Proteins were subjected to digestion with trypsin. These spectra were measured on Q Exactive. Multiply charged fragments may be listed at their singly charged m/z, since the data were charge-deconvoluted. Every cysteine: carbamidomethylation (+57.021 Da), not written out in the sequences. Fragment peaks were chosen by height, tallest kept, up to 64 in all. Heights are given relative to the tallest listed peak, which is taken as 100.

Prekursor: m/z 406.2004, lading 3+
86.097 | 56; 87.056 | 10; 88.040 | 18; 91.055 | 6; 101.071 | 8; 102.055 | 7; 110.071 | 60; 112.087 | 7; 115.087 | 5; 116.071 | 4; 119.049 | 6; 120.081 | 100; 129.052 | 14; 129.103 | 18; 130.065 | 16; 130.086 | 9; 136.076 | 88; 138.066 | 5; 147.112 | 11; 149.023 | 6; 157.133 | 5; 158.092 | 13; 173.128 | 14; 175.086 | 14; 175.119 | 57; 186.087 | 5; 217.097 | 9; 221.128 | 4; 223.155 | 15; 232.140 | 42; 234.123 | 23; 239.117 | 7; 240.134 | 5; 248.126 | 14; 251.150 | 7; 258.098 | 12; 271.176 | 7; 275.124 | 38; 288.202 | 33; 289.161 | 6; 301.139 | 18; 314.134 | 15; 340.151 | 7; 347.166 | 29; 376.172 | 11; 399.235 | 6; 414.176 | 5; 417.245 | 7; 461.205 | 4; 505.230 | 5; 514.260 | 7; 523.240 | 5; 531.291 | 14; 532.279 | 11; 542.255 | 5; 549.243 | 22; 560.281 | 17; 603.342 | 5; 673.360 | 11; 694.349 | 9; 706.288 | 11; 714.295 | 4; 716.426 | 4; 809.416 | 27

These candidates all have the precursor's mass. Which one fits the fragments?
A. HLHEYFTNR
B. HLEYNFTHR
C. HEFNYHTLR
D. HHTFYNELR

D fits best.

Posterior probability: 99%
Annotation:
ion	m/z
L/I immonium	86.097
N immonium	87.056
E immonium	102.055
H immonium	110.071
R-NH3 immonium	112.087
F immonium	120.081
Y immonium	136.076
b2 2+	138.066
y1-NH3	158.092
y1	175.119
y2-NH3	271.176
b2	275.124
y2	288.202
b3	376.172
y3-H2O	399.235
y3	417.245
b4-H2O	505.230
y4-NH3	514.260
b4	523.240
y4	531.291
HTFY internal	549.243
y5	694.349